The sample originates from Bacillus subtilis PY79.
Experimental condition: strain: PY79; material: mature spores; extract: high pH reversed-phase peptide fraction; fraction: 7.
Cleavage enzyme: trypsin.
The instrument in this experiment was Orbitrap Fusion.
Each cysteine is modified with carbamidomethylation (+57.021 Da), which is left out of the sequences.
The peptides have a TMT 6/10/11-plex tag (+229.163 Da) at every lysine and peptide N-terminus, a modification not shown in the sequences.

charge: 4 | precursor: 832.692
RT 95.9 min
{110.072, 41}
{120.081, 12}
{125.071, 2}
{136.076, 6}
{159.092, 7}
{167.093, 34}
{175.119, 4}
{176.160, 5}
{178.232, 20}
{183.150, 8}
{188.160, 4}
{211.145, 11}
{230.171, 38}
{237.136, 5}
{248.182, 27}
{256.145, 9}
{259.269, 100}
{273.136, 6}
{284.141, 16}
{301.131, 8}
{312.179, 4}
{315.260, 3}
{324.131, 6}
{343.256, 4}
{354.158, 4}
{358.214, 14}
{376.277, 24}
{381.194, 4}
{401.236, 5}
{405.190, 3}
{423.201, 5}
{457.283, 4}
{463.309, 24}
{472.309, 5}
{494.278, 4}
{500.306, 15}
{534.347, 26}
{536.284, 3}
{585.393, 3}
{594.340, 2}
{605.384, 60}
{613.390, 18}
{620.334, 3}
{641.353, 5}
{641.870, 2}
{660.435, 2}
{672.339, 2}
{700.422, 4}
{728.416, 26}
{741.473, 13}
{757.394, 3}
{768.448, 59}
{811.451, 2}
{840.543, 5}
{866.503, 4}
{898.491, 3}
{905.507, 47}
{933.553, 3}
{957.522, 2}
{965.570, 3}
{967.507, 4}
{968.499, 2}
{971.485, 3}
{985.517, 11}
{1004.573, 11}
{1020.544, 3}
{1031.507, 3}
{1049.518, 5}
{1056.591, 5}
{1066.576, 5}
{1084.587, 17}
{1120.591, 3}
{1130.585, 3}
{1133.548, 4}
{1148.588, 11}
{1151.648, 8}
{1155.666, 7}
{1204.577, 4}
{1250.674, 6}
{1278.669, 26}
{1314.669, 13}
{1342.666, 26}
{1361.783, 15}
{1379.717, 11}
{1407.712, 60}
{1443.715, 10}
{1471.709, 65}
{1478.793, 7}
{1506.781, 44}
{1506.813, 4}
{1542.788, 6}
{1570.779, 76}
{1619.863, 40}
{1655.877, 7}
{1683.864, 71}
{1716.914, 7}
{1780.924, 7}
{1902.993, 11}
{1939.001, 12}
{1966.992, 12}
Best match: GNVIN(+0.98)M(+15.99)SSVHERIPWPLFVHYAASK
Match confidence: very strong, 99%
Could also be: nothing close
Mods: deamidation on N5 and oxidation on M6 | Matched intensity: 55% | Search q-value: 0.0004 | From protein: glucose 1-dehydrogenase [NAD(P)(+)] (gdh, A0A165AZV2) | Species: Bacillus subtilis | Measured neutral mass: 3326.739 Da
Fragment assignments: 110.072 immonium H, 120.081 immonium F, 136.076 immonium Y, 159.092 immonium W, 183.150 internal IP-CO, 211.145 internal IP, 230.171 whole tag, 237.136 internal VH, 256.145 internal PW-CO, 273.136 internal HY-CO, 284.141 internal PW, 301.131 internal HY, 358.214 internal PLF, 376.277 y1, 381.194 internal PWP, 401.236 b2, 457.283 internal PLFV, 463.309 y2, 472.309 a3, 494.278 y7-NH3++, 500.306 b3, 534.347 y3, 585.393 a4, 594.340 internal PLFVH, 605.384 y4, 613.390 b4, 700.422 a5, 728.416 b5, 768.448 y5, 811.451 b6-CH4SO, 898.491 b7-CH4SO, 905.507 y6, 985.517 b8-CH4SO, 1004.573 y7, 1031.507 b8-H2O, 1049.518 b8, 1084.587 b9-CH4SO, 1120.591 a9, 1130.585 b9-H2O, 1148.588 b9, 1151.648 y8, 1361.783 y10, 1542.788 a12, 1570.779 b12, 1655.877 a13, 1683.864 b13, 1780.924 b14, 1939.001 a15, 1966.992 b15